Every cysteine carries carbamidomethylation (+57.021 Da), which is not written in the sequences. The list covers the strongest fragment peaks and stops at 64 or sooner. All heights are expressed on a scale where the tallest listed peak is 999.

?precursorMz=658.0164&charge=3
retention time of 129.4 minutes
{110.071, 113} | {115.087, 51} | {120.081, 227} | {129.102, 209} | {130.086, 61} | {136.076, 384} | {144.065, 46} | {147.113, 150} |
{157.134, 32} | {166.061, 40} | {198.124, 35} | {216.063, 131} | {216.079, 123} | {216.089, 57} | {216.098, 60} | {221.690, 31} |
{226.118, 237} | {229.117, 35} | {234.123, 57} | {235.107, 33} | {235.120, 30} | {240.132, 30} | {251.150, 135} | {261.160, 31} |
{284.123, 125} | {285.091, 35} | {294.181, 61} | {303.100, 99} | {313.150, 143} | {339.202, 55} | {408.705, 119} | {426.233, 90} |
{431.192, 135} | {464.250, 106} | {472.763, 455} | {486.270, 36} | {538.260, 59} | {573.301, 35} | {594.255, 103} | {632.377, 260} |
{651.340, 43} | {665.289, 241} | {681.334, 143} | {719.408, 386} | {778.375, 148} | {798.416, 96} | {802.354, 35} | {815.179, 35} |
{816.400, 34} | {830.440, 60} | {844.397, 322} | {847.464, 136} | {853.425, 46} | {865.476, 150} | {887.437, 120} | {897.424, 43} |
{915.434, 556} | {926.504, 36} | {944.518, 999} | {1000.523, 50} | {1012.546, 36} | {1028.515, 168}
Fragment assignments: {"y1 +K": 147.113, "y2 +F": 294.181, "y5 +PQL": 632.377, "y6 +S": 719.408, "y7 +Q": 847.464, "y8 +P": 944.518, "y8^2": 472.763, "b2 +IH": 251.150, "b6": 681.334, "b7 +Y": 844.397, "b8 +A": 915.434, "b9 +L": 1028.515, "y1-H2O": 129.102, "y1-NH3": 130.086, "y7-NH3": 830.440, "y8-H2O": 926.504, "y8-NH3^2": 464.250, "b8-H2O": 897.424, "a7": 816.400, "a8": 887.437, "a9": 1000.523, "internal-PQ-CO": 198.124, "internal-QS": 216.098, "internal-PQ": 226.118, "internal-YA": 235.107, "internal-HP": 235.120, "internal-LF": 261.160, "internal-PGE": 284.123, "internal-PQS": 313.150, "internal-LPQ": 339.202, "internal-LPQS": 426.233, "internal-PGEF": 431.192, "internal-PQLF": 486.270, "internal-PQSPQ": 538.260, "internal-PGEFY": 594.255, "internal-PQSPQL": 651.340, "internal-PGEFYA": 665.289, "H immonium": 110.071, "F immonium": 120.081, "Y immonium": 136.076}
Likeliest peptide: IHPGEFYALPQSPQLFK
Confidence in the match: confident, 99%
Runners-up: none found
Formula: C95H138N22O24
Monoisotopic mass: 1971.0254 Da
Explained intensity: 82%
Bond coverage: 10 of 16
Neutral mass: 1971.027 Da
Order not shown by the fragments: I1-H2, P3-F6, P13-L15

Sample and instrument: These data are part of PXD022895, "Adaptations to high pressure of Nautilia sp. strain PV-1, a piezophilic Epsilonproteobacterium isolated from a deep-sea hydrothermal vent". Organism: Nautilia sp. PV-1. Experimental condition: strain: PV-1; material: cells; genome: NZ_CP026530. The digestion used trypsin. These spectra were measured on Q Exactive HF.